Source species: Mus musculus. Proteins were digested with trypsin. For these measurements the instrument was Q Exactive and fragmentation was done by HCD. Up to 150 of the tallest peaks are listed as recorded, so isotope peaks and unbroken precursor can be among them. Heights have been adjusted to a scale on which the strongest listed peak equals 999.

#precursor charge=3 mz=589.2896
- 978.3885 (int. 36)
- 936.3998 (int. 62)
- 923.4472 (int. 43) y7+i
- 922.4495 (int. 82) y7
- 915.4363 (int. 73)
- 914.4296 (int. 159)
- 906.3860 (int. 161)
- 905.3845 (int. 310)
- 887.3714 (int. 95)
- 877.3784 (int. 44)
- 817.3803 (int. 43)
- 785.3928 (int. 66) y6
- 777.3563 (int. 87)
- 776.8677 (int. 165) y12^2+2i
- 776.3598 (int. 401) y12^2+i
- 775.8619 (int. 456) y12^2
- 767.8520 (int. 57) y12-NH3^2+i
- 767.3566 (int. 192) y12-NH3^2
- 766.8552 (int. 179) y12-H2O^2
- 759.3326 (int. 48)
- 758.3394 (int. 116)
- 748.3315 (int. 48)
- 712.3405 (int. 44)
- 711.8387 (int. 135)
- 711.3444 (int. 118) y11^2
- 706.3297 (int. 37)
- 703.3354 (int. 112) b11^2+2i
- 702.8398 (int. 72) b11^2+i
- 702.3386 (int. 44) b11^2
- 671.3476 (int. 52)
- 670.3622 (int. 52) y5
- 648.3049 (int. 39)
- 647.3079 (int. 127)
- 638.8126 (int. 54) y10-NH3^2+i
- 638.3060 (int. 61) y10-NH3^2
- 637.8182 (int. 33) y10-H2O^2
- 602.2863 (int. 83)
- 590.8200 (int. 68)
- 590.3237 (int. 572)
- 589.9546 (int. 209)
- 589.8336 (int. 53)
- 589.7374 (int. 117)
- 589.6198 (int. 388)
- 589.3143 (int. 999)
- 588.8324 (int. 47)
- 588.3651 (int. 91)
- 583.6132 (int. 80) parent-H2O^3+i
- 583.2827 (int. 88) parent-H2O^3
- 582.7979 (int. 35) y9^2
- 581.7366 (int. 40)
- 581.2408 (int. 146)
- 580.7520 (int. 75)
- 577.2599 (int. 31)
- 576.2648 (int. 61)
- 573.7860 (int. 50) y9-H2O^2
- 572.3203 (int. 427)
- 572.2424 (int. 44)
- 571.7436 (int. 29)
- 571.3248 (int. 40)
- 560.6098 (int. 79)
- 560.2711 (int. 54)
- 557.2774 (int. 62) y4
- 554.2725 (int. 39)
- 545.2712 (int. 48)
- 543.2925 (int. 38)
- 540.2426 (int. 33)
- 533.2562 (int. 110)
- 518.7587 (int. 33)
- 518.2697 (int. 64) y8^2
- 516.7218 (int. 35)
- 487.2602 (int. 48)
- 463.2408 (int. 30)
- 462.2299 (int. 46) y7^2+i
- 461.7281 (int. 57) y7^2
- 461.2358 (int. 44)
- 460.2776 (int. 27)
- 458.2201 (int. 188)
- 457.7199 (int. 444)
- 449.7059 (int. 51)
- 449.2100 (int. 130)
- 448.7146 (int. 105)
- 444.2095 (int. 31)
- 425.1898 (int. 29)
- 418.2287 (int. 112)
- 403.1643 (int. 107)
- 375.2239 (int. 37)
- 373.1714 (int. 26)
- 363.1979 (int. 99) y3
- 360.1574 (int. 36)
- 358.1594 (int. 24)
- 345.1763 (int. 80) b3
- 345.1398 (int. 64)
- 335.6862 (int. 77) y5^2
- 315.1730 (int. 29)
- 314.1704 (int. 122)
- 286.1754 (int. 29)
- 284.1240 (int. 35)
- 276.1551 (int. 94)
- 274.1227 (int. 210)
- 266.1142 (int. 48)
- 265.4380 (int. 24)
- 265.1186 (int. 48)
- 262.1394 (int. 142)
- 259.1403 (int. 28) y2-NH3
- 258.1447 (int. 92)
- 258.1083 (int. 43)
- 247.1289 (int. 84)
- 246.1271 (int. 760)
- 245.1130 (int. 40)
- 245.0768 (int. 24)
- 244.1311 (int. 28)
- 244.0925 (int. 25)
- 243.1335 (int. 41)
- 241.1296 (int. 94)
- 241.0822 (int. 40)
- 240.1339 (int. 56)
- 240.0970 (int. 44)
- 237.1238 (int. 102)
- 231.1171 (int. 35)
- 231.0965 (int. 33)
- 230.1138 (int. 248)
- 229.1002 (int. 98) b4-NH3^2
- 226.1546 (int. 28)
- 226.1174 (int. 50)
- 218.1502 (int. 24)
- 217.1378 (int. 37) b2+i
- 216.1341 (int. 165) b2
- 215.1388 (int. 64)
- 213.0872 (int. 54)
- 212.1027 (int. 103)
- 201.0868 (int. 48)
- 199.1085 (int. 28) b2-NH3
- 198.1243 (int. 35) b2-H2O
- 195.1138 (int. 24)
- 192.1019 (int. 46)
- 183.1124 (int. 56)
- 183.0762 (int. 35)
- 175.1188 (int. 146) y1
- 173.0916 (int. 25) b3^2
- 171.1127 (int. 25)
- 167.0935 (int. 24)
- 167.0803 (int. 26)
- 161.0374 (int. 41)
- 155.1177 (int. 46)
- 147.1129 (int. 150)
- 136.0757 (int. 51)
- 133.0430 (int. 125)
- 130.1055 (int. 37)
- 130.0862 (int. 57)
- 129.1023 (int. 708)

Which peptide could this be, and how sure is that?
SKEEQELHDIH(+57.02)STR
Probability correct: 0.90

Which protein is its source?
Neuronal membrane glycoprotein M6-a (Gpm6a, P35802), residues 256 to 269.

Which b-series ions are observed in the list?
b2, b3 and b11.

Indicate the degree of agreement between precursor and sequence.
Theoretical m/z = 589.2870, thus error = +4.5 ppm.